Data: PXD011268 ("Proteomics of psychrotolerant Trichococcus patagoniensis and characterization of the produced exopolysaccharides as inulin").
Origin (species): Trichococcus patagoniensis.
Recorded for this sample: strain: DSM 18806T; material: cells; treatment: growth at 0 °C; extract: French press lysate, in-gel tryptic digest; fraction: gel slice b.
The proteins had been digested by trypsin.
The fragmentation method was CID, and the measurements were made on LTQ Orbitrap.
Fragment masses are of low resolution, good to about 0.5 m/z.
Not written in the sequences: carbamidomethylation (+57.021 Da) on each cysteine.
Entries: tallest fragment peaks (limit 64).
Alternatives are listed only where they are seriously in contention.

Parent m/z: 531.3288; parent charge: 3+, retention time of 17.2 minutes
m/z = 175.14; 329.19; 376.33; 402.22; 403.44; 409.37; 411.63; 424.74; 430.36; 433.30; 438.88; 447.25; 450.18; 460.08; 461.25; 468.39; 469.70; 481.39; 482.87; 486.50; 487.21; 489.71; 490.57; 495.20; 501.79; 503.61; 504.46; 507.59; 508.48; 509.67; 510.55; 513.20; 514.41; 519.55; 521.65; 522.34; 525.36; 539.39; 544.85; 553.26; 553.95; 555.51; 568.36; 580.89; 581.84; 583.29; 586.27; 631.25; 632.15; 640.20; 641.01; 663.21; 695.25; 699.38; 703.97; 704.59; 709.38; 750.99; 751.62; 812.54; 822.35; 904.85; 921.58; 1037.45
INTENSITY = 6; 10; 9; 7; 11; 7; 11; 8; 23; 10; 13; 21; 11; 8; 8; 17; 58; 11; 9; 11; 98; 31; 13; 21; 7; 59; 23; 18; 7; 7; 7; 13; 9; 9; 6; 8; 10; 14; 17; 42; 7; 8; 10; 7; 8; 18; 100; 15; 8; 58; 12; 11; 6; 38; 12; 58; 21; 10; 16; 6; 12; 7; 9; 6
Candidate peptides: {"ALKNKPQIIVGTPGR": 0.99}
Mods: none; Elemental formula: C71H126N22O19; Precursor error: +4.8 ppm; Bonds covered: 11 of 14; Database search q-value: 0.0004; Observed mass: 1590.965 Da
Matched peaks:
* 175.14 = y1
* 329.19 = y3
* 409.37 = b4-H2O
* 430.36 = y4
* 447.25 = b8++
* 487.21 = y5
* 503.61 = b9++
* 519.55 = y10++
* 525.36 = prec-H2O+++
* 553.26 = b10++
* 555.51 = b5
* 568.36 = y6-H2O
* 581.84 = b11++
* 583.29 = y11++
* 586.27 = y6
* 640.20 = y12++
* 699.38 = y7
* 704.59 = y13++
* 709.38 = b14++
* 812.54 = y8
* 1037.45 = y10